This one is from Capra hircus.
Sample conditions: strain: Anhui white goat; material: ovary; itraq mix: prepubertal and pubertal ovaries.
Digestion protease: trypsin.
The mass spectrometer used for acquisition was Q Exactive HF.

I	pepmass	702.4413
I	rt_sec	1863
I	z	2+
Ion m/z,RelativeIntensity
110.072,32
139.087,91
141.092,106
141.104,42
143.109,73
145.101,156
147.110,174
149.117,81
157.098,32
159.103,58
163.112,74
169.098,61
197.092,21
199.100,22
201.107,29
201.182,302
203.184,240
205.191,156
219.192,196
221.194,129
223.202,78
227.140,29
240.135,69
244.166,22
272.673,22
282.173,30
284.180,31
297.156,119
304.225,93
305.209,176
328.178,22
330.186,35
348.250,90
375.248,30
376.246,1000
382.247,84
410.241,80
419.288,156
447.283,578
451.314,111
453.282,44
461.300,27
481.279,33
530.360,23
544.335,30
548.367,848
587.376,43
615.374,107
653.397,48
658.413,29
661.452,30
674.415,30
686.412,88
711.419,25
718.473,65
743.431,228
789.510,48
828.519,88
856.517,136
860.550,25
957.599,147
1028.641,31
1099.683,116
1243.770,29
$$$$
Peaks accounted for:
y1 +K(+304.21)	451.314
y2 +P	548.367
y3 +L	661.452
y4 +G	718.473
y5 +A	789.510
y6 +A	860.550
y7 +P	957.599
y8 +A	1028.641
b1 +(+304.21)-A	376.246
b2 +A	447.283
b3 +P	544.335
b4 +A	615.374
b5 +A	686.412
b6 +G	743.431
b7 +L	856.517
y2-H2O	530.360
a1	348.250
a2	419.288
a4	587.376
a5	658.413
a7	828.519
int AP	169.098
int APA	240.135
int PAAG	297.156
int PAAGL	410.241
intact tag	305.209
Putative IDs:
  (+304.21)-AAPAAGLPK(+304.21)	0.99
Chemical formula: C50[13C]14H110N16[15N]2O16; Monoisotopic mass: 1402.8758 Da; Explained intensity: 61%; Cleavages seen: 8 of 8; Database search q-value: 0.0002; Taxon: Capra hircus; Neutral mass: 1402.868 Da